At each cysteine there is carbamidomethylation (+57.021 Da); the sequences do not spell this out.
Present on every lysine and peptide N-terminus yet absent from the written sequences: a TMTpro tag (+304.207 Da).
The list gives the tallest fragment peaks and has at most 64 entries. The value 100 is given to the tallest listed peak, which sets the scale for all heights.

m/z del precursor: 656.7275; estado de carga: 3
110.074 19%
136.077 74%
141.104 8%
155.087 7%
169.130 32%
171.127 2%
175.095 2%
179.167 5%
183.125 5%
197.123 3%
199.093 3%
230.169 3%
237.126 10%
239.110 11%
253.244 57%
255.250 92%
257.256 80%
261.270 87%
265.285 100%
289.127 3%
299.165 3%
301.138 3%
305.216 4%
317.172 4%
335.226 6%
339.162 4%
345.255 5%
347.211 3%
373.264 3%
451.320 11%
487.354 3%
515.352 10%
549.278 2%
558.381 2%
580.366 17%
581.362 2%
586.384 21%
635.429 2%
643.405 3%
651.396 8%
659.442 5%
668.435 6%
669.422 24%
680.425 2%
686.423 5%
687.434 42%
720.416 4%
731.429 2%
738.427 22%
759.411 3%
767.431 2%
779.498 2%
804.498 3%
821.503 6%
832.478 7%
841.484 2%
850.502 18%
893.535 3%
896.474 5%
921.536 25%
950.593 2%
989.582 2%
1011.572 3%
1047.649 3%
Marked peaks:
451.320  y1 +K
580.366  y2 +E
651.396  y3 +A
738.427  y4 +S
950.593  y6 +VI
1047.649  y7 +P
515.352  b2 +PL
586.384  b3 +A
687.434  b4 +T
850.502  b5 +Y
921.536  b6 +A
720.416  y4-H2O
669.422  b4-H2O
832.478  b5-H2O
487.354  a2
659.442  a4
136.077  imm Y
305.216  intact tag
Ranked matches:
  PLATYAPVISAEK: 0.99
PTMs: only the fixed ones
Formula: C79[13C]14H152N16[15N]4O25
Monoisotopic mass: 1967.1589 Da
Mass error: +0.9 ppm
Matched intensity: 33%
Bonds covered: 10 of 12
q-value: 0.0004

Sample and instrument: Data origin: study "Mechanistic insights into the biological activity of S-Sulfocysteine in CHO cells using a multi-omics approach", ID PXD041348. The specimen is from Cricetulus griseus. Proteolysis was carried out with trypsin. Run on timsTOF Pro.